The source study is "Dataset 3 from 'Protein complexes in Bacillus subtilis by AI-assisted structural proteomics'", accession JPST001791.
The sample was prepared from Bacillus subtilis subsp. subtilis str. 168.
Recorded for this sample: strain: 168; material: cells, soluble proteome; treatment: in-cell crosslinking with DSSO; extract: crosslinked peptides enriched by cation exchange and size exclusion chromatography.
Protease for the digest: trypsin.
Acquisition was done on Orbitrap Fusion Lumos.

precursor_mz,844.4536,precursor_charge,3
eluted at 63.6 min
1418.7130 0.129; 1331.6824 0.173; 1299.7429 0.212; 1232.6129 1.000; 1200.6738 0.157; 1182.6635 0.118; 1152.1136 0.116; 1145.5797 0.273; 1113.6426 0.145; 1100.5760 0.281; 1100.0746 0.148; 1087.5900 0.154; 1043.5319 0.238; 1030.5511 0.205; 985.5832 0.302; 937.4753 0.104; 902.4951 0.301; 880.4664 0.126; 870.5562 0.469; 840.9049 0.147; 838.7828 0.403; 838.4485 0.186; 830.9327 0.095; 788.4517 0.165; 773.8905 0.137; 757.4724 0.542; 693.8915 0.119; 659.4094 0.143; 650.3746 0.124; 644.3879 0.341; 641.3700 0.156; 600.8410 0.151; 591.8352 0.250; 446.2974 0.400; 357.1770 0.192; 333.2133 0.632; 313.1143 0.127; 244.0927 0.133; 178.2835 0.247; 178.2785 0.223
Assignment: LRGFGILIDQSVSDQNENVISVK, probability 0.99
PTMs: none
Calculated monoisotopic mass: 2530.3391 Da
Precursor mass error: -0.1 ppm
Intensity explained: 86%
Organism: Bacillus subtilis
Neutral mass: 2530.339 Da
Peak identities:
| m/z | ion |
|---|---|
| 244.0927 | internal-DQ |
| 333.2133 | y3+ |
| 357.1770 | internal-IDQ |
| 446.2974 | y4+ |
| 591.8352 | b11-H2O++ |
| 600.8410 | b11++ |
| 641.3700 | b12-H2O++ |
| 644.3879 | b6+ |
| 650.3746 | b12++ |
| 659.4094 | y6+ |
| 693.8915 | b13++ |
| 757.4724 | b7+ |
| 773.8905 | y14++ |
| 788.4517 | y7+ |
| 838.4485 | prec-H2O+++ |
| 838.7828 | prec-NH3+++ |
| 870.5562 | b8+ |
| 902.4951 | y8+ |
| 985.5832 | b9+ |
| 1030.5511 | y9+ |
| 1043.5319 | b19++ |
| 1100.0746 | b20++ |
| 1100.5760 | b20++ iso1 |
| 1113.6426 | b10+ |
| 1145.5797 | y10+ |
| 1182.6635 | b11-H2O+ |
| 1200.6738 | b11+ |
| 1232.6129 | y11+ |
| 1299.7429 | b12+ |
| 1331.6824 | y12+ |
| 1418.7130 | y13+ |